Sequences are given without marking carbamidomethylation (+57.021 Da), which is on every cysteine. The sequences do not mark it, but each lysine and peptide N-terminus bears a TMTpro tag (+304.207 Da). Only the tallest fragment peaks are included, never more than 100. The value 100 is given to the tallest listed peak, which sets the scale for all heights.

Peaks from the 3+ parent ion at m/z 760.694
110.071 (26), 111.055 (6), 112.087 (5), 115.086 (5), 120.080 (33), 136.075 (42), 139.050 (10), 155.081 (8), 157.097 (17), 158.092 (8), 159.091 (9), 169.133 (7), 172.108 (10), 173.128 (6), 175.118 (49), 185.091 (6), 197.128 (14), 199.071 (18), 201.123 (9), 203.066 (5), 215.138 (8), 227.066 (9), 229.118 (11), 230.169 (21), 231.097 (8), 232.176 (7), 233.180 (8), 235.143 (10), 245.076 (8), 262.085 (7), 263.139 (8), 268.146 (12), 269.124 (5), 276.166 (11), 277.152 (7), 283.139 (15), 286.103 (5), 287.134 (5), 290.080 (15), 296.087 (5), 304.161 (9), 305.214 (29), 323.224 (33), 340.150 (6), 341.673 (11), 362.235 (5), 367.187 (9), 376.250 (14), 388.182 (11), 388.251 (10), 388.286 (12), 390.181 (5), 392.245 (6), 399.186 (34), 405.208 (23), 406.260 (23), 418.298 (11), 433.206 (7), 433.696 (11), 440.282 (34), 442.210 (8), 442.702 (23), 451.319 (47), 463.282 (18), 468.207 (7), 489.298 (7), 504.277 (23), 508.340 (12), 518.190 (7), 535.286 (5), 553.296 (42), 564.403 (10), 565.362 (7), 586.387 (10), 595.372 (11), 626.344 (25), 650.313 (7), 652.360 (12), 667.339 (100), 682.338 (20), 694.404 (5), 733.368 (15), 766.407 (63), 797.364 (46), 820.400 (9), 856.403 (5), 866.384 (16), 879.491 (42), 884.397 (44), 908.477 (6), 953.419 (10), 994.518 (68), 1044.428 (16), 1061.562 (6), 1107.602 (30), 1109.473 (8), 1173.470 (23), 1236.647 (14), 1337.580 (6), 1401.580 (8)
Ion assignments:
* 175.12 = y1+ +R
* 304.16 = y2+ +E
* 405.21 = y3+ +T
* 504.28 = y4+ +V
* 667.34 = y5+ +Y
* 766.41 = y6+ +V
* 879.49 = y7+ +L
* 994.52 = y8+ +D
* 1107.60 = y9+ +L
* 1236.65 = y10+ +E
* 406.26 = b1+ +T
* 553.30 = b2+ +M[Oxidation]
* 682.34 = b3+ +E
* 797.36 = b4+ +D
* 884.40 = b5+ +S
* 1044.43 = b6+ +C
* 1173.47 = b7+ +E
* 1401.58 = b9+ +LD
* 158.09 = y1-NH3+
* 287.13 = y2-NH3+
* 388.18 = y3-NH3+
* 650.31 = y5-NH3+
* 489.30 = b2-CH4SO+
* 535.29 = b2-H2O+
* 733.37 = b4-CH4SO+
* 820.40 = b5-CH4SO+
* 866.38 = b5-H2O+
* 1109.47 = b7-CH4SO+
* 1337.58 = b9-CH4SO+
* 856.40 = a5+
* 173.13 = VT-CO internal
* 201.12 = VT internal
* 203.07 = DS internal
* 227.07 = ED-H2O internal
* 229.12 = LD internal
* 231.10 = TE internal
* 235.14 = VY-CO internal
* 245.08 = ED internal
* 262.09 = CE-CO internal
* 263.14 = VY internal
* 290.08 = CE internal
* 518.19 = CELD internal
* 112.09 = immonium R-NH3
* 136.08 = immonium Y
* 305.21 = intact tag
Suggested sequence: TM[Oxidation]EDSCELDLVYVTER
Assignment confidence: 99%
Molecular formula: C89[13C]7H155N21[15N]2O36S2
Theoretical neutral mass: 2279.0622 Da
Matched intensity: 57%
Source protein: Tensin-1 (TNS1, Q9HBL0)
Location: 131-146
Species: Homo sapiens
Measured neutral mass: 2279.060 Da
Order not shown by the fragments: none

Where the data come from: In terms of species, the sample is from Homo sapiens. The protein sample was treated with trypsin for digestion. MS2 spectra: HCD, acquired on Orbitrap Exploris 480.